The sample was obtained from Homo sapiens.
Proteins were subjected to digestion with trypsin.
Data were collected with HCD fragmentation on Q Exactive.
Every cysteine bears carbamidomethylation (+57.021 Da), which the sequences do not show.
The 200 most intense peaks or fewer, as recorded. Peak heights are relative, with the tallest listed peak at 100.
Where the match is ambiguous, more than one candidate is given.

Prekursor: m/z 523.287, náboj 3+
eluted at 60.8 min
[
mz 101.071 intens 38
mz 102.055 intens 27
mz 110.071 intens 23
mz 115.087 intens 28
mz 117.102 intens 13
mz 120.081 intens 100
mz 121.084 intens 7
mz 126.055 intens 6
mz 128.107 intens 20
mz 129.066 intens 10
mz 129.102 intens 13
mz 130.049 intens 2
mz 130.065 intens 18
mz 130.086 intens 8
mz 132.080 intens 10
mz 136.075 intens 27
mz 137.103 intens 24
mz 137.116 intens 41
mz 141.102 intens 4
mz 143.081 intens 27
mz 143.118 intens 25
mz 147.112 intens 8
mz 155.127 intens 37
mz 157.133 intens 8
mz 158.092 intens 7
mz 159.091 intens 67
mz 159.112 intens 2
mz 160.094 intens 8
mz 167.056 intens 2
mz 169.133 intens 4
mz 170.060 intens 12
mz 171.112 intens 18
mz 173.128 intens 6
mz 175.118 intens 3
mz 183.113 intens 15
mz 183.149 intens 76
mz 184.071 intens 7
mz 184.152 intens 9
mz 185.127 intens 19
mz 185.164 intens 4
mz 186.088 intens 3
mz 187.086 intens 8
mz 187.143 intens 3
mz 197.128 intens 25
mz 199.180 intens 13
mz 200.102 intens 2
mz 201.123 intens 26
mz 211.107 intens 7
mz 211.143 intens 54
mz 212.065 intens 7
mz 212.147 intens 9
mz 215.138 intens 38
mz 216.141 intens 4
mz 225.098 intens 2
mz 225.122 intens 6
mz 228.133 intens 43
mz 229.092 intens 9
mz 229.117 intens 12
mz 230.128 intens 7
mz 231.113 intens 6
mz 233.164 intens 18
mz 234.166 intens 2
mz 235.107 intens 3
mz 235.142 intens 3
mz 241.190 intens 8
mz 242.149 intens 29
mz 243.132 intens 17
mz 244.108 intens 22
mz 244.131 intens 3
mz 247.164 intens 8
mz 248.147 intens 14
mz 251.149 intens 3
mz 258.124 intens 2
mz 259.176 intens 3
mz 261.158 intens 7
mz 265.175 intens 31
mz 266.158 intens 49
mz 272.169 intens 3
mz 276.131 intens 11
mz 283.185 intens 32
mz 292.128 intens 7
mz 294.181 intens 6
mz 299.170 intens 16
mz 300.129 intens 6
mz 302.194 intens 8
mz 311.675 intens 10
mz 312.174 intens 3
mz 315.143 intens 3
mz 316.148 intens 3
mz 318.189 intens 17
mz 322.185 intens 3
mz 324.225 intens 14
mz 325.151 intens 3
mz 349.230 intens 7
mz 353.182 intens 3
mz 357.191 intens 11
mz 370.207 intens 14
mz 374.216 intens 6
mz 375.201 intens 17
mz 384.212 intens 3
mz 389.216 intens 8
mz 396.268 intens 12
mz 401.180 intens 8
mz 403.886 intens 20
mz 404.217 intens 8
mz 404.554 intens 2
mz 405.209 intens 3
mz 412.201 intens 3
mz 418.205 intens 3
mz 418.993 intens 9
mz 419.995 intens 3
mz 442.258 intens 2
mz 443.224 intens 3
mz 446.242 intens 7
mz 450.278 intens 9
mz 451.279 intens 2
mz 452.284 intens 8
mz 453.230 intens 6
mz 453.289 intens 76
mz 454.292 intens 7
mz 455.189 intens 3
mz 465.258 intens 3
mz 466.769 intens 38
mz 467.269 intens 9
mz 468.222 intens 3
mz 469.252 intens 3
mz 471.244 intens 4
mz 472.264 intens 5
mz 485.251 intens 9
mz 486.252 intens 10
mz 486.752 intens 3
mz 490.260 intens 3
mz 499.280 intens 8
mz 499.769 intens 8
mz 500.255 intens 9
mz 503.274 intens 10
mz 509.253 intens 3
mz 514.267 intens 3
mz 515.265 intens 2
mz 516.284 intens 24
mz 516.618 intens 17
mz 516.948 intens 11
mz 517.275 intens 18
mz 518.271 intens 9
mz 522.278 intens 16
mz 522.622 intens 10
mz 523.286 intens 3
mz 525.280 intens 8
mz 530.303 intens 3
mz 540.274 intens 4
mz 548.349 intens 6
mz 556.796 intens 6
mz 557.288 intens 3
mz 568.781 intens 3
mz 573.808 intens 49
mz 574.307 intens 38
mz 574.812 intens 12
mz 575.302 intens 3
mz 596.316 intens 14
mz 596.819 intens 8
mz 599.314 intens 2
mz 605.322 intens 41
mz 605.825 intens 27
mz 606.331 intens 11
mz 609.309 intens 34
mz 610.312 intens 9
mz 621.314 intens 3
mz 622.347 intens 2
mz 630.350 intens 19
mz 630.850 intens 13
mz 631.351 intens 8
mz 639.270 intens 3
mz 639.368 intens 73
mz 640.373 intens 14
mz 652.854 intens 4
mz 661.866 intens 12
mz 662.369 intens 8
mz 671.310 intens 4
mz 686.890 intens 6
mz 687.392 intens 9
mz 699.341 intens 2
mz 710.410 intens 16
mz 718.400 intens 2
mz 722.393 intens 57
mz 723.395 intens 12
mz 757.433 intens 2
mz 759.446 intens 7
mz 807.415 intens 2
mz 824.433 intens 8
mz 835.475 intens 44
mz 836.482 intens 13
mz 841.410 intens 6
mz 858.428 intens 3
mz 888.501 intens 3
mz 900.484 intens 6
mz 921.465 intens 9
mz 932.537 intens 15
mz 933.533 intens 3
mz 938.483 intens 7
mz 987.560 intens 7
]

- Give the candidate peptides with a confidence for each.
  AAVQFLNNAWGIQK[Label:13C(6)15N(2)]
Match confidence: 0.99

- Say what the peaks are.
  155.127 -> y1 | 283.185 -> y2 | 396.268 -> y3 | 453.289 -> y4 | 639.368 -> y5 | 710.410 -> y6 | 938.483 -> y8 | 143.081 -> b2 | 242.149 -> b3 | 370.207 -> b4 | 517.275 -> b5 | 137.116 -> y1-H2O | 265.175 -> y2-H2O | 266.158 -> y2-NH3 | 622.347 -> y5-NH3 | 311.675 -> y5-NH3++ | 807.415 -> y7-NH3 | 921.465 -> y8-NH3 | 353.182 -> b4-NH3 | 841.410 -> b8-NH3 | 115.087 -> a2 | 523.286 -> parent+++ | 299.170 -> internal AVQ | 300.129 -> internal NNA | 315.143 -> internal AWG | 357.191 -> internal WGI | 375.201 -> internal VQF | 389.216 -> internal QFL | 446.242 -> internal AVQF | 485.251 -> internal WGIQ | 101.071 -> Q immonium | 120.081 -> F immonium | 159.091 -> W immonium | 121.084 -> F immonium isotope | 160.094 -> W immonium isotope | 312.174 -> y5-NH3++ isotope | 454.292 -> y4 isotope | 640.373 -> y5 isotope

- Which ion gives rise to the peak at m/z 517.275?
  Assignment for m/z 517.275: b5, i.e. the first 5 residues (AAVQF), charge 1+.